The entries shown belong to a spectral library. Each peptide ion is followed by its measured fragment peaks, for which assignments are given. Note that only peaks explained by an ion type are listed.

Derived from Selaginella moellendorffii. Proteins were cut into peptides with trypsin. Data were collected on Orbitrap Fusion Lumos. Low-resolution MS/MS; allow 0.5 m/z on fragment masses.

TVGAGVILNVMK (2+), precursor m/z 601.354
1) 467.44   15 b6-H2O
2) 485.46   15 b6
3) 491.42   16 y4
4) 580.55   21 b7-H2O
5) 581.46   7 b7-H2O isotope
6) 592.67   52 precursor-H2O++
7) 693.65   7 b8-H2O
8) 700.55   7 y6-NH3
9) 711.58   9 b8
10) 717.64   51 y6
11) 718.72   14 y6 isotope
12) 816.61   12 y7
13) 873.77   32 y8
14) 874.73   16 y8 isotope
15) 924.85   8 b10
16) 944.80   7 y9
17) 1001.82   100 y10
18) 1002.76   36 y10 isotope
ID confidence: secure, 99%